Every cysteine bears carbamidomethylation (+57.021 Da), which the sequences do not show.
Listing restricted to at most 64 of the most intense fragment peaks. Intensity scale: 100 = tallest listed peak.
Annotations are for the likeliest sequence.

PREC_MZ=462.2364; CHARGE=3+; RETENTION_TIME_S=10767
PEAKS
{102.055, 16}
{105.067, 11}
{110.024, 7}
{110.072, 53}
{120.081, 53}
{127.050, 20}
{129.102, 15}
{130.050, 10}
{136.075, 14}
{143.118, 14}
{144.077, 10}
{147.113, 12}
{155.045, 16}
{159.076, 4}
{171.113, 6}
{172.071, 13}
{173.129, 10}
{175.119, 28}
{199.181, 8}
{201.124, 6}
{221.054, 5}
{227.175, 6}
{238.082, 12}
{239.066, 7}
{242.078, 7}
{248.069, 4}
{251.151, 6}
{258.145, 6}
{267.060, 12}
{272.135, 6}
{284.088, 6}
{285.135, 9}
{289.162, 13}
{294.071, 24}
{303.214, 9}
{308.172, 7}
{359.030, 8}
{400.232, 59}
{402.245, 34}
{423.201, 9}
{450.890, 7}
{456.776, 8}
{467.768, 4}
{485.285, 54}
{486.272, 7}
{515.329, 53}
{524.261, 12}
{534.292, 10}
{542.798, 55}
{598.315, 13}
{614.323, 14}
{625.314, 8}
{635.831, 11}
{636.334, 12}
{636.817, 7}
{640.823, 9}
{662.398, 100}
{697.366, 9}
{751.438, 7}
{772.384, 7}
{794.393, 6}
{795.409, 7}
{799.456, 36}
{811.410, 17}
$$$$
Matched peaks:
175.119  y1
289.162  y2
402.245  y3
515.329  y4
662.398  y5
799.456  y6
400.232  y6^2
456.776  y7^2
485.285  y8^2
542.798  y9^2
635.831  y11^2
172.071  b2
272.135  y2-17
598.315  y10-18^2
155.045  b2-17
284.088  b3-17
144.077  a2
143.118  GI-28 internal
171.113  GI internal
199.181  LL-28 internal
227.175  LL internal
251.151  IH internal
285.135  HF internal
308.172  GIH internal
423.201  N[Deamidated]GIH internal
102.055  immonium E
110.072  immonium H
120.081  immonium F
636.334  y11^2 isotope
Potential peptides:
1) NGEN[Deamidated]GIHFLLNR	0.99
Molecular formula: C60H93N19O19
Mass error: -1.5 ppm
Cleavages seen: 11 of 11
Protein match: G-rich sequence factor 1 (GRSF1, Q12849)
Organism: Homo sapiens
Order not shown by the fragments: none
Apparently also in the isolation window: RISEQFTAMFR/3 at m/z 462.57, with y4 524.261, b5 614.323, y5 625.314, y6 772.384

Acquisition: Species sampled: Homo sapiens. Sample details: material: cell line; strain: PEO1. Digestion was done with trypsin. Fragmentation = HCD.